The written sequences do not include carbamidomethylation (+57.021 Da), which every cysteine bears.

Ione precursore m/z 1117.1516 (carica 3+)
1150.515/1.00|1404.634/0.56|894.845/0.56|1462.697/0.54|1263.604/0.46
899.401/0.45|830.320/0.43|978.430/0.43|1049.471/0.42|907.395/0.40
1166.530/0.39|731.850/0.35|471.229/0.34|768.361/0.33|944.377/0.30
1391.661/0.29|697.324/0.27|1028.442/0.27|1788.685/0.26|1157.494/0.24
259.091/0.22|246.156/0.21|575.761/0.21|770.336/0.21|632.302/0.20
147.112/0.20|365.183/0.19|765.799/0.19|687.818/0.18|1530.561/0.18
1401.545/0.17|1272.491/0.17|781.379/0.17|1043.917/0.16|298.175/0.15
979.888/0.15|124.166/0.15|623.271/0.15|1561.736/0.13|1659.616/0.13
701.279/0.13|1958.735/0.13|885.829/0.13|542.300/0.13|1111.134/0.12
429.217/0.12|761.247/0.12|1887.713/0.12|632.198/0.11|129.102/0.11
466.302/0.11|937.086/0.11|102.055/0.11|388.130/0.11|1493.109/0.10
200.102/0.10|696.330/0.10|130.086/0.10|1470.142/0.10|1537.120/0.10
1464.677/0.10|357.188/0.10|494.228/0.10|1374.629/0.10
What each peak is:
147.112,y1
365.183,y3
494.228,y4
623.271,y5
770.336,y6
907.395,y7
978.430,y8
1049.471,y9
1150.515,y10
575.761,y10^2+
1263.604,y11
632.302,y11^2+
1391.661,y12
696.330,y12^2+
1462.697,y13
731.850,y13^2+
781.379,y14^2+
357.188,b3
471.229,b4
697.324,b6
768.361,b7
899.401,b8
1028.442,b9
1157.494,b10
1401.545,b12
701.279,b12^2+
765.799,b13^2+
1659.616,b14
830.320,b14^2+
1788.685,b15
894.845,b15^2+
944.377,b16^2+
979.888,b17^2+
1043.917,b18^2+
129.102,y1-H2O
130.086,y1-NH3
1374.629,y12-NH3
687.818,y12-NH3^2+
885.829,b15-H2O^2+
1111.134,precursor-H2O^3+
200.102,internal-AQ
259.091,internal-EE
388.130,internal-EEE
102.055,immonium E
Peptide call: RAENPEAMEEDEEEEVAQITAAHFEESMK
Probability: 99%
PTMs: none | Elemental formula: C138H213N37O56S2 | Mass error: -2.0 ppm | Precursor neutral mass: 3348.433 Da | Order not shown by the fragments: R1-E3, P5-E6, D11-E12, S27-M28

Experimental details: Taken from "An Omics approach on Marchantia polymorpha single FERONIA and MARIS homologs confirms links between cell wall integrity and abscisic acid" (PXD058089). The sample is from Marchantia polymorpha. Conditions of this sample: run type: fraction series; material: thallus with rhizoids; pooled conditions: Tak-1, Tak-2, Mpfer-1, Mpmri-1; extract: strong cation exchange fractionation; fraction: SCX fraction 8. Protein digestion was performed with trypsin. Precursors were fragmented using HCD; instrument: Q Exactive Plus.